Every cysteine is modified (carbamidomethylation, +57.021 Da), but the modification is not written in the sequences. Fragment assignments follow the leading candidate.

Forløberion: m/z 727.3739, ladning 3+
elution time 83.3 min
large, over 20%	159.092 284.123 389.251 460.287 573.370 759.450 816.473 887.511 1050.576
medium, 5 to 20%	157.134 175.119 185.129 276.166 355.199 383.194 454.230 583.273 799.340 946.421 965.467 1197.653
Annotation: 157.134 [a2], 159.092 [immonium W], 175.119 [y1], 185.129 [b2], 276.166 [y2], 284.123 [PAD internal], 383.194 [PADV internal], 389.251 [y3], 454.230 [PADVA internal], 460.287 [y4], 573.370 [y5], 583.273 [PADVAE internal], 759.450 [y6], 816.473 [y7], 887.511 [y8], 965.467 [b10-H2O], 1050.576 [y9], 1197.653 [y10]
Proposed peptides:
1. LAPADVAESEFYAGWIALTR [firm, 99%]
Formula: C101H150N24O30
Calculated mass: 2179.0950 Da
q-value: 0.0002
Organism: Caulobacter vibrioides
Observed mass: 2179.100 Da
Peptide ends: one end was not made by the enzyme
Order taken from the database: L1-A2, P3-E10

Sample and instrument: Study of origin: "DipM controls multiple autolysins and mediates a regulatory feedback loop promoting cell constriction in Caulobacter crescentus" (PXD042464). Species of origin: Caulobacter vibrioides. The sample: strain: NA1000 derivative; material: cells; extract: anti-FLAG co-immunoprecipitation after formaldehyde crosslinking. The protease here was trypsin. The peptide ions were fragmented by HCD; the mass spectrometer was Q Exactive Plus.